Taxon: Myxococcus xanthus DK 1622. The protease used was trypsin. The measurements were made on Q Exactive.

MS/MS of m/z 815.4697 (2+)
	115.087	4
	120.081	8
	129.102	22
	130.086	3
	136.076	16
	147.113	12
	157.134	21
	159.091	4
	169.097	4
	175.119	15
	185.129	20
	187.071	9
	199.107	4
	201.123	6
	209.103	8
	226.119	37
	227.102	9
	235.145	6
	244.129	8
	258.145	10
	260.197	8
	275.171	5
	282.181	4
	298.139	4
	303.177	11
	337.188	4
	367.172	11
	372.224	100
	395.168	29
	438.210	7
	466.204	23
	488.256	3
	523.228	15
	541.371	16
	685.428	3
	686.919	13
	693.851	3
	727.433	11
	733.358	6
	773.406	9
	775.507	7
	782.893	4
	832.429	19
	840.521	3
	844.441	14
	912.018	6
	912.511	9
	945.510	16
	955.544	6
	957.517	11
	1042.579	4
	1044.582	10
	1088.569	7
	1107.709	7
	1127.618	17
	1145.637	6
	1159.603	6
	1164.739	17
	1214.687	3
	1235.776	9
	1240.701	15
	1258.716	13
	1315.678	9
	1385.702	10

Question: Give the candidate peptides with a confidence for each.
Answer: DAAHAGPIVIVTIPQK
Certainty: 99%

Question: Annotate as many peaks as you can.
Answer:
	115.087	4 unknown
	120.081	8 unknown
	129.102	22 y1-H2O
	130.086	3 y1-NH3
	136.076	16 unknown
	147.113	12 y1
	157.134	21 unknown
	159.091	4 unknown
	169.097	4 unknown
	175.119	15 unknown
	185.129	20 unknown
	187.071	9 b2
	199.107	4 unknown
	201.123	6 int. VT
	209.103	8 int. AH
	226.119	37 int. PQ
	227.102	9 unknown
	235.145	6 unknown
	244.129	8 unknown
	258.145	10 y2-NH3
	260.197	8 unknown
	275.171	5 y2
	282.181	4 unknown
	298.139	4 unknown
	303.177	11 unknown
	337.188	4 unknown
	367.172	11 a4
	372.224	100 y3
	395.168	29 b4
	438.210	7 a5
	466.204	23 b5
	488.256	3 unknown
	523.228	15 b6
	541.371	16 unknown
	685.428	3 y6
	686.919	13 y13^2
	693.851	3 unknown
	727.433	11 unknown
	733.358	6 b8
	773.406	9 unknown
	775.507	7 unknown
	782.893	4 unknown
	832.429	19 b9
	840.521	3 unknown
	844.441	14 unknown
	912.018	6 unknown
	912.511	9 unknown
	945.510	16 b10
	955.544	6 unknown
	957.517	11 unknown
	1042.579	4 unknown
	1044.582	10 b11
	1088.569	7 unknown
	1107.709	7 y10
	1127.618	17 b12-H2O
	1145.637	6 b12
	1159.603	6 unknown
	1164.739	17 y11
	1214.687	3 unknown
	1235.776	9 y12
	1240.701	15 b13-H2O
	1258.716	13 b13
	1315.678	9 unknown
	1385.702	10 unknown

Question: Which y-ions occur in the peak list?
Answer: y1, y2, y3, y6, y10, y11, y12 and y13.

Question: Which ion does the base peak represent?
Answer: The peak at m/z 372.224 is the ion y3, which here means the last 3 residues (PQK), charge 1+.

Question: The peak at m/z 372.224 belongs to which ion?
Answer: Ion y3 is the peak at m/z 372.224: the last 3 residues (PQK), charge 1+.